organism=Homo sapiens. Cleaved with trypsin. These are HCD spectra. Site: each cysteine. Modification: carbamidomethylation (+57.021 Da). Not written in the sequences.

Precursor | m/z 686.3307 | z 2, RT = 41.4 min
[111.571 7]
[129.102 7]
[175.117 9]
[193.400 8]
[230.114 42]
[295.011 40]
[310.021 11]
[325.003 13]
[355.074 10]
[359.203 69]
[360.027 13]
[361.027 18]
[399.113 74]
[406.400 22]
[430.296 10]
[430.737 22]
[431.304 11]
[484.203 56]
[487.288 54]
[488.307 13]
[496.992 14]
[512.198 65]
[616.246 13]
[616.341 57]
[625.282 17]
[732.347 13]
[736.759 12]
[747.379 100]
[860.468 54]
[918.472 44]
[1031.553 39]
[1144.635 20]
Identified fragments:
* 175.117 = y(1)
* 359.203 = y(3)
* 399.113 = b(4)
* 430.737 = y(7)^2
* 484.203 = a(5)
* 512.198 = b(5)
* 616.341 = y(5)
* 625.282 = b(6)
* 747.379 = y(6)
* 860.468 = y(7)
Interpretation: (-17.03)-QGDDILMEKPSR (secure)
Mods: cyclisation to pyroglutamate on the N-terminus
Formula: C57H94N16O21S
Mass error: -2.3 ppm
Backbone bonds with an ion: 6 of 11
Order not fixed by the main ion series: Q1-D4, E8-K9, P10-S11